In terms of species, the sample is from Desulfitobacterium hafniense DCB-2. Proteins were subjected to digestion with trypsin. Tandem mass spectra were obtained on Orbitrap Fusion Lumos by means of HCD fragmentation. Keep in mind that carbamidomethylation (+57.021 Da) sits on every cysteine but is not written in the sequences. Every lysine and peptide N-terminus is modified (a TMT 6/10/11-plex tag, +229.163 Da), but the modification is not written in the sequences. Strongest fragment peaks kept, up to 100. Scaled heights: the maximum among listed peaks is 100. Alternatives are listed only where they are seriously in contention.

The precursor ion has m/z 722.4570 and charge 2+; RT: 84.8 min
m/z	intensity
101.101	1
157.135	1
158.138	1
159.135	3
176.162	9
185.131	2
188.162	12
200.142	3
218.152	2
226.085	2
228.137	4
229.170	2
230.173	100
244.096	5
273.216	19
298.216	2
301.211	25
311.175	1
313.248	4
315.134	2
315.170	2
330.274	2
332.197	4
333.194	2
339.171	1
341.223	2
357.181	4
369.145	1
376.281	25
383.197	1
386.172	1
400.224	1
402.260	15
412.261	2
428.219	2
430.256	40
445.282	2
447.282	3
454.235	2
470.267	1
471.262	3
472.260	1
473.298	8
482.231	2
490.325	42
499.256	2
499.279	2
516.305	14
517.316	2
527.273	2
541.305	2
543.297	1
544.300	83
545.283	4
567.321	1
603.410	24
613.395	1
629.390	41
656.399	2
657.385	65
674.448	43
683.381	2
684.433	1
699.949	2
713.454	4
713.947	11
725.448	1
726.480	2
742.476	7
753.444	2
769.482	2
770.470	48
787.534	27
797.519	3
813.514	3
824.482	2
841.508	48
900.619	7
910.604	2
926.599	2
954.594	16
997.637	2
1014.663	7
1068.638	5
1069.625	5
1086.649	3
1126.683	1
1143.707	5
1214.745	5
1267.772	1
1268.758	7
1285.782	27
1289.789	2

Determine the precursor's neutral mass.
1442.899 Da, from (m/z − 1.00728) × 2.

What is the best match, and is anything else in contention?
AENIIAINK (0.99)

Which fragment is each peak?
157.135: int(IA-CO)
185.131: int(IA)
200.142: int(NI-CO)
226.085: int(EN-H2O)
228.137: int(NI)
230.173: intact tag
244.096: int(EN)
273.216: a1+
298.216: int(IIA)
301.211: b1+
339.171: int(ENI-H2O)
341.223: int(NII)
357.181: int(ENI)
376.281: y1+
402.260: a2+
412.261: int(NIIA)
430.256: b2+
470.267: int(ENII)
473.298: y2-NH3+
490.325: y2+
516.305: a3+
527.273: b3-NH3+
544.300: b3+
603.410: y3+
629.390: a4+
657.385: b4+
674.448: y4+
713.454: prec-H2O++
713.947: prec-NH3++
742.476: a5+
753.444: b5-NH3+
770.470: b5+
787.534: y5+
813.514: a6+
824.482: b6-NH3+
841.508: b6+
900.619: y6+
926.599: a7+
954.594: b7+
997.637: y7-NH3+
1014.663: y7+
1068.638: b8+
1126.683: y8-NH3+
1143.707: y8+

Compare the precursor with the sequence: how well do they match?
Calc. m/z 722.4504, error +9.1 ppm.

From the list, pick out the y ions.
y1, y2, y3, y4, y5, y6, y7 and y8.

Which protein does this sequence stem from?
Uroporphyrinogen decarboxylase (URO-D) domain-containing protein (Dhaf_0721, B8FVZ9), residues 374 to 382.

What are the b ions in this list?
b1, b2, b3, b4, b5, b6, b7 and b8.